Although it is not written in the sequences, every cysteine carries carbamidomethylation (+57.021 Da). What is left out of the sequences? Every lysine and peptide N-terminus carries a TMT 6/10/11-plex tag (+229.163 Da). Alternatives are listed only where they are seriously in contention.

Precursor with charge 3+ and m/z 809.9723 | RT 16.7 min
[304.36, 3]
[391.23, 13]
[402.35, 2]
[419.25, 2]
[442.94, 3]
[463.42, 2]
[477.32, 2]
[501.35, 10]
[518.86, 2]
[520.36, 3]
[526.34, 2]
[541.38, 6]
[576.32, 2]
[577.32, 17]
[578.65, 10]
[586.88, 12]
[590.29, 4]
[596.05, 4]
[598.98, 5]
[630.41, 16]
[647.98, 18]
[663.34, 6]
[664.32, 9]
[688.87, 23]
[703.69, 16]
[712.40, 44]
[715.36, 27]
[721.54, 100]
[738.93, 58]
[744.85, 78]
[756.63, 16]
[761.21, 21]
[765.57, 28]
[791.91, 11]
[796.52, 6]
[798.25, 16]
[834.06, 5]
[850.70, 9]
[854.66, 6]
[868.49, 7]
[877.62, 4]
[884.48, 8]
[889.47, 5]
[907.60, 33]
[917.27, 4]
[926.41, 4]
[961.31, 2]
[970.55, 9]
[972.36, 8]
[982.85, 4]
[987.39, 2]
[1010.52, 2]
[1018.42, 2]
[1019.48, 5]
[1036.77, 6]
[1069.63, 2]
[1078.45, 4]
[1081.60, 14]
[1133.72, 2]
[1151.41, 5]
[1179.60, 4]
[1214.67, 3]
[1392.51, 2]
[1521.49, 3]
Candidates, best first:
  GDVEGS[Phospho]QS[Phospho]QDEGEGSGESER 0.99
Modifications: phosphorylation on S6 and phosphorylation on S8 | Calculated mass: 2426.8951 Da | Precursor mass error: -0.0 ppm | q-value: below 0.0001 | Protein match: Structural maintenance of chromosomes protein 3 (SMC3, Q9UQE7) | Location: 1060-1079 | Organism: Homo sapiens | Observed mass: 2426.895 Da
Fragment matches: 304.36 is y2, 391.23 is y3, 520.36 is y4, 577.32 is y5, 664.32 is y6, 721.54 is y7, 907.60 is y9, 1151.41 is y11, 576.32 is y11++, 402.35 is b2, 501.35 is b3, 630.41 is b4, 1392.51 is b10, 1521.49 is b11, 761.21 is b11++, 926.41 is b15++, 889.47 is y9-H2O, 1018.42 is y10-H2O, 738.93 is y14-H3PO4++, 884.48 is b7-H3PO4, 1179.60 is b9-H3PO4, 647.98 is b10-H3PO4++, 712.40 is b11-H3PO4++, 834.06 is b14-H3PO4++, 877.62 is b15-H3PO4++, 970.55 is b17-H3PO4++, 1010.52 is b17-H2O++, 1078.45 is b19-H3PO4++

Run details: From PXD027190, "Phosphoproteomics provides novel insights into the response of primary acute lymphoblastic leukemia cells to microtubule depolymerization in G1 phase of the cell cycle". The biological material was derived from Homo sapiens. The sample: strain: ALL-5 primary acute lymphoblastic leukemia cells; material: cells (G1 phase, elutriated); health: acute lymphoblastic leukemia; medium: Iscove's Modified Dulbecco's Medium with supplements; extract: phosphopeptide enriched (TiO2 and Fe-NTA). Enzyme used for proteolysis: trypsin. Spectra from Orbitrap Fusion Lumos. The fragment scans are low resolution (about ±0.5 m/z).